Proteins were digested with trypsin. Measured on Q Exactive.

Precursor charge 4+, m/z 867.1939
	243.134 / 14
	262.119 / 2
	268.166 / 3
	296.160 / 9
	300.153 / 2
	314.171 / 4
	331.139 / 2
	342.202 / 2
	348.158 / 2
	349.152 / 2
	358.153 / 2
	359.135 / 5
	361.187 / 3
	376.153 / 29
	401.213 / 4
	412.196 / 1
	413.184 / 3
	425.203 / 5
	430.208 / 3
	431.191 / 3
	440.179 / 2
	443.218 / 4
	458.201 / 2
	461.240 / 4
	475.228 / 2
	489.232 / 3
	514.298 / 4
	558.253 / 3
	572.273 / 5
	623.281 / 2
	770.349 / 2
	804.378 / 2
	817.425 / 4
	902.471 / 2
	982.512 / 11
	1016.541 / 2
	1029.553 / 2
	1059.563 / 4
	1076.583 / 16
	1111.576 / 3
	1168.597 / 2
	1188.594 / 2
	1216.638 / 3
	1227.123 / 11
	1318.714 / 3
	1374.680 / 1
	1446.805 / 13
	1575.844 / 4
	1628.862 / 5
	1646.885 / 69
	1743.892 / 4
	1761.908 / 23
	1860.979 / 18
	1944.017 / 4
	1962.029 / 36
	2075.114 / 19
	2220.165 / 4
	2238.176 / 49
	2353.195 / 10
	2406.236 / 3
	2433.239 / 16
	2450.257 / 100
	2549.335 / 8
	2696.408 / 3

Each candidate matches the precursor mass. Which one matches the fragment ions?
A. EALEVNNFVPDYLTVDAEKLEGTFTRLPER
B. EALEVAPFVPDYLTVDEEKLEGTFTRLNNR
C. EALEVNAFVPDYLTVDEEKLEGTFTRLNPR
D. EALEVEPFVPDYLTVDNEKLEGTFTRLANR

A
Ion matches (b and y): 19 for A, 3 for B, 3 for C and 4 for D.

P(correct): 99%
Explained peaks: 401.213: y3 +PER | 514.298: y4 +L | 1076.583: y9 | 1318.714: y11 +LE | 1446.805: y12 +K | 1575.844: y13 +E | 1646.885: y14 +A | 1761.908: y15 +D | 1860.979: y16 +V | 1962.029: y17 +T | 2075.114: y18 +L | 2238.176: y19 +Y | 2353.195: y20 +D | 2450.257: y21 +P | 817.425: y21(3+) | 2549.335: y22 +V | 2696.408: y23 +F | 314.171: b3 +EAL | 443.218: b4 +E | 1059.563: y9-17 | 1188.594: y10-17 | 1628.862: y14-18 | 1743.892: y15-18 | 1944.017: y17-18 | 1029.553: y18-17(2+) | 2220.165: y19-18 | 1168.597: y20-17(2+) | 2433.239: y21-17 | 1216.638: y21-18(2+) | 296.160: b3-18 | 425.203: b4-18 | 243.134: int. LE | 262.119: int. NF | 300.153: int. LEG | 342.202: int. LEV | 361.187: int. NFV | 376.153: int. PDY | 475.228: int. VNNF | 489.232: int. PDYL